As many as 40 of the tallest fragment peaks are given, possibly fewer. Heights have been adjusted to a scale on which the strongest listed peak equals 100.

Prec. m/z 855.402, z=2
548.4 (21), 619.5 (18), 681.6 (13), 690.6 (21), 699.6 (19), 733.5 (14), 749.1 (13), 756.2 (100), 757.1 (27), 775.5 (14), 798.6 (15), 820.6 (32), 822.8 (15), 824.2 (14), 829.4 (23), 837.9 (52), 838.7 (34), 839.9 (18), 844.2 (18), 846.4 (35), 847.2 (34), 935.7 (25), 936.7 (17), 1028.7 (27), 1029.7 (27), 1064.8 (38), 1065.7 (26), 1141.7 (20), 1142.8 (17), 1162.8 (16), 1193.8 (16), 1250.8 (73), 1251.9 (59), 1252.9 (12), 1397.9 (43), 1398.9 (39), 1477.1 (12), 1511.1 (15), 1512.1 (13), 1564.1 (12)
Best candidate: AQLFGEEDSNAGSGLSK
Match confidence: confident, 99%
PTMs: none; Monoisotopic mass: 1708.7904 Da; From protein: Eukaryotic translation initiation factor 2A (SELMODRAFT_149237, D8RRL0); Species: Selaginella moellendorffii; Measured neutral mass: 1708.789 Da; Order taken from the database: A1-Q2, G12-K17
What each peak is:
548.4 21 y6
619.5 18 y7
681.6 13 ?
690.6 21 y14-H2O 2+
699.6 19 y14 2+
733.5 14 y8
749.1 13 ?
756.2 100 y15 2+
757.1 27 ?
775.5 14 b7
798.6 15 ?
820.6 32 y9
822.8 15 ?
824.2 14 ?
829.4 23 ?
837.9 52 ?
838.7 34 ?
839.9 18 ?
844.2 18 ?
846.4 35 p-H2O 2+
847.2 34 ?
935.7 25 y10
936.7 17 y10 isotope
1028.7 27 ?
1029.7 27 ?
1064.8 38 y11
1065.7 26 y11 isotope
1141.7 20 ?
1142.8 17 ?
1162.8 16 b11
1193.8 16 y12
1250.8 73 y13
1251.9 59 y13 isotope
1252.9 12 ?
1397.9 43 y14
1398.9 39 y14 isotope
1477.1 12 ?
1511.1 15 ?
1512.1 13 ?
1564.1 12 ?

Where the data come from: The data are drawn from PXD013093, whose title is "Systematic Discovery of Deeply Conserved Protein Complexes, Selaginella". In terms of species, the sample is from Selaginella moellendorffii. Sample conditions: run type: fraction series; material: green tissue; extract: native protein extract, size exclusion chromatography; fraction: SEC fraction 23. Enzyme: trypsin. Instrument of acquisition: Orbitrap Fusion Lumos. Fragment tolerance: 0.5 m/z.